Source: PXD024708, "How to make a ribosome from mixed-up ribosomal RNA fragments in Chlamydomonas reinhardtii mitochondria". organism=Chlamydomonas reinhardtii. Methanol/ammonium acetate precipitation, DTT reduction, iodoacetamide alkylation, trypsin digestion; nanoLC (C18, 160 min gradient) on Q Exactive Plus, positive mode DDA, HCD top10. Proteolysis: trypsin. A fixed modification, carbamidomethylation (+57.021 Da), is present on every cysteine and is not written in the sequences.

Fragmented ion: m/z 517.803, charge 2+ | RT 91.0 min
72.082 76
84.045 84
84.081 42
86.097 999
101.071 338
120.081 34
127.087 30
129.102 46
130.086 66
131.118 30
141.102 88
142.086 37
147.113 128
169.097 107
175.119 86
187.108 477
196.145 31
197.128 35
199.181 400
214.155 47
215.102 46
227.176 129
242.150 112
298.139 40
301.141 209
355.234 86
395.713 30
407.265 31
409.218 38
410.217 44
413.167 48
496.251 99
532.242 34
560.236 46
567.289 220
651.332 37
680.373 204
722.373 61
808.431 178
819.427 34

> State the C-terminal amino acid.
Arginine, symbol R.

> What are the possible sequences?
ILQLASSFR [very high, 99%]

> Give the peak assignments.
84.045: imm. Q-17; 86.097: imm. L/I; 101.071: imm. Q; 120.081: imm. F; 175.119: y_1; 199.181: a_2; 214.155: LQ-28 internal; 227.176: b_2; 242.150: LQ internal; 355.234: b_3; 395.713: y_7-18^2+; 409.218: y_3; 496.251: y_4; 567.289: y_5; 680.373: y_6; 808.431: y_7
Probably co-isolated: DVPAEDFIK, 2+, precursor 517.26. Ions: 147.113: y_1; 215.102: b_2; 407.265: y_3; 651.332: y_5; 722.373: y_6; 819.427: y_7